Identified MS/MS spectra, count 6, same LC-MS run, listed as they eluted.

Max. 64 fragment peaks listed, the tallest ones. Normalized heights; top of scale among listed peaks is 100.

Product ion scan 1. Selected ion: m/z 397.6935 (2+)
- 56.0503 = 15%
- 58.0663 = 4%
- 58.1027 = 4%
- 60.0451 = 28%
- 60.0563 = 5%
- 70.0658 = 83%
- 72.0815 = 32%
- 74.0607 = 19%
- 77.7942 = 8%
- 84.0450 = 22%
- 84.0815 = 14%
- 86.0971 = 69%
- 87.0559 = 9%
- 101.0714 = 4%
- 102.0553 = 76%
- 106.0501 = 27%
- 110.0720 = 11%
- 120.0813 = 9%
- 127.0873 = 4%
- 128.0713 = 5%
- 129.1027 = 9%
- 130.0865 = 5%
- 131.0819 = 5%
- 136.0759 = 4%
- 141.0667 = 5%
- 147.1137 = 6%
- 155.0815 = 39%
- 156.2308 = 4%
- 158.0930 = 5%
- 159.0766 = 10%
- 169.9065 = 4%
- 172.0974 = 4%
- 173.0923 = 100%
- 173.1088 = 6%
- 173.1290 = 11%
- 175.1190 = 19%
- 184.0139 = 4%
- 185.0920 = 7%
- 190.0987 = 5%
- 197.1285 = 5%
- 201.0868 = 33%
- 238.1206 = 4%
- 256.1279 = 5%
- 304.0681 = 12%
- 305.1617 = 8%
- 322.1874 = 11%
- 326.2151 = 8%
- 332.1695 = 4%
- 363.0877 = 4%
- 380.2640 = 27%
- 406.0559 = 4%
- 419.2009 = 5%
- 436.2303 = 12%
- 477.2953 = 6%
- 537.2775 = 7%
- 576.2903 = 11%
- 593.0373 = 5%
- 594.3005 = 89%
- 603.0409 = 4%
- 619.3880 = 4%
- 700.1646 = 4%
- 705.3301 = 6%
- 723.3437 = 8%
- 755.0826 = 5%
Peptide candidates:
* AEGTNFR (0.99)
Matched peaks:
74.0607,imm. T
84.0450,imm. E-H2O
87.0559,imm. N
102.0553,imm. E
120.0813,imm. F
158.0930,y1-NH3+
173.0923,a2+
175.1190,y1+
201.0868,b2+
305.1617,y2-NH3+
322.1874,y2+
419.2009,y3-NH3+
436.2303,y3+
537.2775,y4+
576.2903,y5-H2O+
594.3005,y5+
705.3301,y6-H2O+
723.3437,y6+

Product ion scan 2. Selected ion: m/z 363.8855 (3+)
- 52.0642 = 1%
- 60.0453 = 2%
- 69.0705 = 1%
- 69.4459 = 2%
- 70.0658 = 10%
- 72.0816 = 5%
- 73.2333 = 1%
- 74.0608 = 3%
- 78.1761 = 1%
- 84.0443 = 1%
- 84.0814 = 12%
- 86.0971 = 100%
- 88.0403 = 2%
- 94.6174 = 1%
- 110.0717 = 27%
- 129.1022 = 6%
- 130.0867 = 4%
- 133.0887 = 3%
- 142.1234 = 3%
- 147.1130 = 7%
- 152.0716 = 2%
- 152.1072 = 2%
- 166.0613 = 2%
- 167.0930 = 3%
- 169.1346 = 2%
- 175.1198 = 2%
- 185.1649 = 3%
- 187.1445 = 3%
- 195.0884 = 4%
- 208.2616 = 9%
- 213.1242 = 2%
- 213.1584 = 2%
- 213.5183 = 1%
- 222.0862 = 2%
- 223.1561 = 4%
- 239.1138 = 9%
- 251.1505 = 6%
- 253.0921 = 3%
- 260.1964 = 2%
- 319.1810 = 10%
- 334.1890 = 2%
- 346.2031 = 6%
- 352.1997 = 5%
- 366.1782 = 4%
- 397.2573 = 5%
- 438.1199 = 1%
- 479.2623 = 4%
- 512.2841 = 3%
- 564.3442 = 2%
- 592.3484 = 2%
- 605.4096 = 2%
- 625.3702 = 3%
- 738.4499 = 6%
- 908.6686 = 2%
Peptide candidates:
* LTHLIDHLK (0.99)
Matched peaks:
74.0608,y1++
84.0814,imm. K-NH3
86.0971,imm. L/I
88.0403,imm. D
110.0717,imm. H
129.1022,y1-H2O+
130.0867,y1-NH3+
147.1130,y1+
187.1445,a2+
223.1561,HL-CO internal
239.1138,TH internal
251.1505,HL internal
253.0921,DH internal
260.1964,y2+
334.1890,b3-H2O+
352.1997,b3+
366.1782,IDH internal
397.2573,y3+
479.2623,HLID internal
512.2841,y4+
625.3702,y5+
738.4499,y6+

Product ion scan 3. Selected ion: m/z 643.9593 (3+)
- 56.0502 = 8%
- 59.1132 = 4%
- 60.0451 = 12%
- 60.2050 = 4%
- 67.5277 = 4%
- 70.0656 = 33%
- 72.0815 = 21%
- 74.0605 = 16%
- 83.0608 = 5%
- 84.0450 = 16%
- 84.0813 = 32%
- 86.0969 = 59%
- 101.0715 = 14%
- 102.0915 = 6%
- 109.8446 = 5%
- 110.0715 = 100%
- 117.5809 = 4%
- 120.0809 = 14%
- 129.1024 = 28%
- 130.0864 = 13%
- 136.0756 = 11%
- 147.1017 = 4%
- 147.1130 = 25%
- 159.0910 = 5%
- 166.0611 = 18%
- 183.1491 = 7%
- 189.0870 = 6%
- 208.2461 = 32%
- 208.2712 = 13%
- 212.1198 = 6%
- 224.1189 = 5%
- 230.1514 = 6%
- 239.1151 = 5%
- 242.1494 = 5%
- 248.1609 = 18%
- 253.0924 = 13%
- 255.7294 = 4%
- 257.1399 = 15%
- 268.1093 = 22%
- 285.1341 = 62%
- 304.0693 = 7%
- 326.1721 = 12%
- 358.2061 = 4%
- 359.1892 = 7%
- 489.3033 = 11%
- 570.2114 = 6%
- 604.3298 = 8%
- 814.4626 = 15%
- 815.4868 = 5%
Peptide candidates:
* FHM[Oxidation]DSETHDPIDLQTK (0.90)
Matched peaks:
60.0451,imm. S
70.0656,imm. P
74.0605,y1++
84.0450,imm. E-H2O
84.0813,imm. K-NH3
86.0969,imm. L/I
101.0715,imm. Q
110.0715,imm. H
120.0809,imm. F
129.1024,y1-H2O+
130.0864,y1-NH3+
147.1130,y1+
230.1514,y2-H2O+
239.1151,TH internal
242.1494,LQ internal
248.1609,y2+
253.0924,HD internal
257.1399,a2+
285.1341,b2+
326.1721,DPI internal
358.2061,y3-H2O+
359.1892,y3-NH3+
489.3033,y4+
604.3298,y5+
814.4626,y7+

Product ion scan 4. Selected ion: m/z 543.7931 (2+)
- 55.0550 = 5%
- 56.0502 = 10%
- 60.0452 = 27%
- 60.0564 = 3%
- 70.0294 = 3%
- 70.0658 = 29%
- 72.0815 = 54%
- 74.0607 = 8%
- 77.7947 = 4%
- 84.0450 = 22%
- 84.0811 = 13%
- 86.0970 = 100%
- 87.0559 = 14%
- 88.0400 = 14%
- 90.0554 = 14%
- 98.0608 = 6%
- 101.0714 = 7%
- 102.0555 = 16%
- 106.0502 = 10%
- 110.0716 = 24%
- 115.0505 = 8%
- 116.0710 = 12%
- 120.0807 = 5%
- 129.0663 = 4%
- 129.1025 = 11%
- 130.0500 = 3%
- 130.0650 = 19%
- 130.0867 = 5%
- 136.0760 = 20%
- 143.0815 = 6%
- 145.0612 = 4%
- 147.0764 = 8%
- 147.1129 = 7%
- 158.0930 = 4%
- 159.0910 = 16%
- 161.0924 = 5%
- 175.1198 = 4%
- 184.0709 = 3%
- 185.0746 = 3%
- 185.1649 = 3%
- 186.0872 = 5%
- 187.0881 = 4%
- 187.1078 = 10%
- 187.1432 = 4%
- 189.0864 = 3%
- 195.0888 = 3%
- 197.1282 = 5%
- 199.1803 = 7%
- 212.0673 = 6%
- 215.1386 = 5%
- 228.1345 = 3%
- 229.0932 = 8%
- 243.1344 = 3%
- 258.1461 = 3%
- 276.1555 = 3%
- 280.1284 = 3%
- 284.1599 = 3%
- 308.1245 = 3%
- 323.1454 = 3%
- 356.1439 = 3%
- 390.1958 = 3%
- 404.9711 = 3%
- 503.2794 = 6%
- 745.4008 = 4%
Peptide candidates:
* NNLEILNEK (0.99)
Matched peaks:
84.0450,imm. E-H2O
84.0811,imm. K-NH3
86.0970,imm. L/I
87.0559,a1+
102.0555,imm. E
129.1025,y1-H2O+
130.0867,y1-NH3+
147.1129,y1+
212.0673,b2-NH3+
229.0932,b2+
258.1461,y2-H2O+
276.1555,y2+
390.1958,y3+
503.2794,y4+
745.4008,y6+

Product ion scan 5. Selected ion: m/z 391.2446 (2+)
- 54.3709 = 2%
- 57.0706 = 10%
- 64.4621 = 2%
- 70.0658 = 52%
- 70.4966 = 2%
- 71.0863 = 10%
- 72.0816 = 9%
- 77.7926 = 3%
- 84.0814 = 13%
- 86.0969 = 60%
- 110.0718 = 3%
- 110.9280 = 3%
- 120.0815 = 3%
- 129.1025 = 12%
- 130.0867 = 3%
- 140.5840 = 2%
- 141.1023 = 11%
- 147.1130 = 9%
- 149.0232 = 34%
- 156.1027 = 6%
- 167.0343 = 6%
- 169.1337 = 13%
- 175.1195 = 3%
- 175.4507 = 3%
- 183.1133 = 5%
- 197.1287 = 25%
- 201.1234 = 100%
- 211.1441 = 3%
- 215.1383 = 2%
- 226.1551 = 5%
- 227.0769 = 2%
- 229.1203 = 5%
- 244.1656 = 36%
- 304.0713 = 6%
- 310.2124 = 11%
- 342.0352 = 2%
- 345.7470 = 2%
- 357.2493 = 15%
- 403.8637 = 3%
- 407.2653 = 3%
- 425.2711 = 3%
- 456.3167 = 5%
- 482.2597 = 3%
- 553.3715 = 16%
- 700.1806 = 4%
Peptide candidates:
* DIPVLPK (0.99)
Matched peaks:
70.0658,imm. P
72.0816,imm. V
84.0814,imm. K-NH3
86.0969,imm. L/I
129.1025,y1-H2O+
130.0867,y1-NH3+
147.1130,y1+
169.1337,PV-CO internal
197.1287,PV internal
201.1234,a2+
211.1441,IP internal
226.1551,y2-H2O+
229.1203,b2+
244.1656,y2+
310.2124,IPV internal
357.2493,y3+
407.2653,PVLP internal
456.3167,y4+
553.3715,y5+

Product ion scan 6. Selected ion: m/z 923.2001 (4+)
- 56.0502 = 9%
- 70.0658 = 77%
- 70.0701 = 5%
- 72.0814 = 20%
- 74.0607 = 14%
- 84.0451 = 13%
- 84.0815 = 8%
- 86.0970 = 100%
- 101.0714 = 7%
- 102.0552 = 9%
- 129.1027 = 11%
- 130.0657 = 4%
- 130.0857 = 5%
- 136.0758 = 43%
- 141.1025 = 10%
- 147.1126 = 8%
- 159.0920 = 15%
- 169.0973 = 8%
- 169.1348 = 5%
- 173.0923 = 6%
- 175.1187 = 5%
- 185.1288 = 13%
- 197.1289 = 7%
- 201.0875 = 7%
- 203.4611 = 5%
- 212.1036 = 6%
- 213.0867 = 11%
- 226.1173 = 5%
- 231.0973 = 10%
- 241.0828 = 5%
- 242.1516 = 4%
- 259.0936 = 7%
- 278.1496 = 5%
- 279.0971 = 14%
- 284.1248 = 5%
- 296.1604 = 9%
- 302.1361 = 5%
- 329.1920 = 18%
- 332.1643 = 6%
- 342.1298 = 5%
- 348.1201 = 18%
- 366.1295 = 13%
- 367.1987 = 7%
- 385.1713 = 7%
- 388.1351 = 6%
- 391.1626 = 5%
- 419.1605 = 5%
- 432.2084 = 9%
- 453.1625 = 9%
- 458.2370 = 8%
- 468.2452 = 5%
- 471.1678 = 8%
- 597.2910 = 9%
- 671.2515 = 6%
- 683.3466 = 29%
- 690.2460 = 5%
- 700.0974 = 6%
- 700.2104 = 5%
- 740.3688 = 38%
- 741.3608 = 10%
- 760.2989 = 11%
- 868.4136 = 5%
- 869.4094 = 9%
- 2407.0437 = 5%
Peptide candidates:
* EEETEAAIGAPPTATEGPETKPVLM[Oxidation]ALAEGPGAEGPR (0.90)
Matched peaks:
70.0658,imm. P
72.0814,imm. V
74.0607,imm. T
84.0451,imm. E-H2O
84.0815,imm. K-NH3
86.0970,imm. L/I
102.0552,a1+
141.1025,AP-CO internal
169.0973,AP internal
169.1348,PV-CO internal
173.0923,TA internal
175.1187,y1+
185.1288,AI internal
197.1289,PV internal
201.0875,EA internal
212.1036,GPG internal
226.1173,GAP internal
231.0973,a2+
241.0828,b2-H2O+
242.1516,AIG internal
259.0936,b2+
278.1496,PPT-H2O internal
284.1248,EGP internal
296.1604,PPT internal
302.1361,TEA internal
329.1920,y3+
332.1643,LM[Oxidation]A internal
367.1987,APPT internal
385.1713,TEGP internal
388.1351,b3+
458.2370,y4+
468.2452,PPTAT internal
471.1678,b4-H2O+
597.2910,PPTATE internal
671.2515,b6-H2O+
683.3466,y7+
740.3688,y8+
760.2989,b7+
869.4094,y9+

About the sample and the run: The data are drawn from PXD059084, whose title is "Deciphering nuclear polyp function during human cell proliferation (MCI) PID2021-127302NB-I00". Organism: Homo sapiens. The study asks how polyphosphate (polyP) controls nuclear speckle assembly in human cells. Proximity labelling adapted from Biotinylation by Antibody Recognition (BAR) was used in a human kidney cell line with a polyP-binding domain (PPBD) probe or an SRRM2 antibody, against controls, to find proteins near polyP and SRRM2. Sample details: material: kidney cell line; extract: streptavidin pull-down of biotinylated proteins. The proteins were cleaved with trypsin. MS/MS acquired on Q Exactive HF.